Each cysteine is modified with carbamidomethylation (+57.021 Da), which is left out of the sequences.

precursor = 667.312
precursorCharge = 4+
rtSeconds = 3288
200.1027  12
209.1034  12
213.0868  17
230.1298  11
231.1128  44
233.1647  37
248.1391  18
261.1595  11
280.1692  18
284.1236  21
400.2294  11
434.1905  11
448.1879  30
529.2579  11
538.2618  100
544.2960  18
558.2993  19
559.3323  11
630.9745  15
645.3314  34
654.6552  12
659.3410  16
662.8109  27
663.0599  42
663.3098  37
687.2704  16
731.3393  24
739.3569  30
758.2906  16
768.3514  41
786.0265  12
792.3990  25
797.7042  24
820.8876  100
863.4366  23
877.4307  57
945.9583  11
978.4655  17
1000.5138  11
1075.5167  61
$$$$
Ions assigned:
* 200.1027 = internal-AQ
* 209.1034 = internal-AH
* 248.1391 = a2
* 280.1692 = y4++
* 448.1879 = b8-H2O++
* 544.2960 = y9++
* 559.3323 = y4
* 630.9745 = y15+++
* 654.6552 = y16+++
* 659.3410 = y11++
* 662.8109 = parent-H2O++++
* 663.0599 = parent-NH3++++
* 663.3098 = parent-NH3++++ 13C
* 687.2704 = b6-H2O
* 731.3393 = y18+++
* 739.3569 = y12++
* 797.7042 = y20+++
* 820.8876 = y13++
* 877.4307 = y14++
* 945.9583 = y15++
Proposed sequence: QFAQDDAHIYCTEAQITDEVRR [0.90]
Molecular formula: C112H172N34O40S
Theoretical neutral mass: 2665.2191 Da
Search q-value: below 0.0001
Species: Myxococcus xanthus

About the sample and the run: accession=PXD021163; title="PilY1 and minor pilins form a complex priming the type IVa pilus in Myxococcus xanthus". Derived from Myxococcus xanthus DK 1622. Conditions of this sample: strain: DK1622 derivative. Digestion: trypsin. Measured on Q Exactive.